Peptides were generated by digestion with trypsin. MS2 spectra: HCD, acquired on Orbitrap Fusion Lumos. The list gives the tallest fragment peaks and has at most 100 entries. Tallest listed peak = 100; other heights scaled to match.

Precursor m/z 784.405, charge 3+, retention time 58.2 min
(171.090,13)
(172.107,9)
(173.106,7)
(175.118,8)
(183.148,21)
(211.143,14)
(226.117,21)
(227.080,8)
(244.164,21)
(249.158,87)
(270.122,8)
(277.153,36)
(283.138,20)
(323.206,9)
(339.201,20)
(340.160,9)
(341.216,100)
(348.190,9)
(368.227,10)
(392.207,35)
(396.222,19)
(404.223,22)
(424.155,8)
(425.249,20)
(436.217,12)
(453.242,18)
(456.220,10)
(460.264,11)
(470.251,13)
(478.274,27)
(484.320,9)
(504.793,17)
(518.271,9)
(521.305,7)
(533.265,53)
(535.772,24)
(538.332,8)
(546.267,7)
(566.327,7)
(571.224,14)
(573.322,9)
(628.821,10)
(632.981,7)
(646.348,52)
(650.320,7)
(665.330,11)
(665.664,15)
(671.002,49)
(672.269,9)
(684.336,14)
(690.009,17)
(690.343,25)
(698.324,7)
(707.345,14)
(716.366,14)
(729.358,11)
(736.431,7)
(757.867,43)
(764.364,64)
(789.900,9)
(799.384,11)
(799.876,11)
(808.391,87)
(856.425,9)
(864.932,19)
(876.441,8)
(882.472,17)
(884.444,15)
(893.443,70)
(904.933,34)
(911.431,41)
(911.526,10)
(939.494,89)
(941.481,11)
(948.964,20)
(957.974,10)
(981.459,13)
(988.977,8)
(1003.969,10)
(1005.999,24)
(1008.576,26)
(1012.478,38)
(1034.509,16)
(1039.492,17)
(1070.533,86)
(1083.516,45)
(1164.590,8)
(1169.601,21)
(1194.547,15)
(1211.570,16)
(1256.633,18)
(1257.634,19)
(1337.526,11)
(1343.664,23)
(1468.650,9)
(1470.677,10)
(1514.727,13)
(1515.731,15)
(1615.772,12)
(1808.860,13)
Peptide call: LGIGPQGLTGNSSVMGVHIESAAR [0.99]
PTMs: none | Matched intensity: 53% | Bonds covered: 18 of 23
Annotation: y1 175.12 | int. PQ 226.12 | int. GPQ 283.14 | b4-H2O 323.21 | int. GPQG 340.16 | b4 341.22 | y7^2 392.21 | int. IGPQ 396.22 | y4 404.22 | y9^2 470.25 | y5 533.27 | y10^2 535.77 | a6 538.33 | b6 566.33 | y12^2 628.82 | y6 646.35 | y21^3 690.01 | y21^3+i 690.34 | y14^2 729.36 | b8 736.43 | y15^2 757.87 | y16-H2O^2 799.38 | y16-NH3^2 799.88 | y16^2 808.39 | y17-NH3^2 856.43 | y17^2 864.93 | y8 882.47 | y18-H2O^2 884.44 | y18^2 893.44 | y9 939.49 | y19-NH3^2 948.96 | y20^2 1006.00 | y21^2 1034.51 | y10 1070.53 | b13-H2O 1164.59 | y11 1169.60 | y12 1256.63 | y12+i 1257.63 | y13 1343.66 | y15 1514.73 | y15+i 1515.73 | y16 1615.77